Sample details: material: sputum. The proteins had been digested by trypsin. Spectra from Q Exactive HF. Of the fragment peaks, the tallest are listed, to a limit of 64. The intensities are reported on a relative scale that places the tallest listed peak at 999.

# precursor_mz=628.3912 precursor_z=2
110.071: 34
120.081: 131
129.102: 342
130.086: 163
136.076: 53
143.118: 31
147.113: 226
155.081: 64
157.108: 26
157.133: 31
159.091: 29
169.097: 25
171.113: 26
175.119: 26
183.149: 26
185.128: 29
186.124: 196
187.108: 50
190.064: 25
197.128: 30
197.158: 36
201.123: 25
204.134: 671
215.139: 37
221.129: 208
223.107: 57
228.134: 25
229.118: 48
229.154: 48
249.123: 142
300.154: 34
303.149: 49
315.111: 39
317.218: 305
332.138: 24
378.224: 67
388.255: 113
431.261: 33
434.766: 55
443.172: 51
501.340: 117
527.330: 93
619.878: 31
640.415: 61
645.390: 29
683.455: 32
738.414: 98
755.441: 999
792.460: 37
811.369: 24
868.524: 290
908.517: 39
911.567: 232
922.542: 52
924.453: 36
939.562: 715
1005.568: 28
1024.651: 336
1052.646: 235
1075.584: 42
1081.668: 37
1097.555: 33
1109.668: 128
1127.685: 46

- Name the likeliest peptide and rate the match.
  RLSGLLDLALGK [firm, 99%]

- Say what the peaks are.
  147.113 (y1), 204.134 (y2), 317.218 (y3), 388.255 (y4), 501.340 (y5), 527.330 (b5), 640.415 (b6), 755.441 (b7), 378.224 (b7(2+)), 868.524 (b8), 434.766 (b8(2+)), 939.562 (b9), 1052.646 (b10), 1109.668 (b11), 129.102 (y1-18), 130.086 (y1-17), 186.124 (y2-18), 187.108 (y2-17), 1081.668 (y11-18), 738.414 (b7-17), 922.542 (b9-17), 911.567 (a9), 1024.651 (a10), 619.878 (prec-17(2+)), 143.118 (int(GL-28)), 157.133 (int(LA-28)), 171.113 (int(GL)), 185.128 (int(LA)), 201.123 (int(LS)), 229.118 (int(LD)), 300.154 (int(DLA))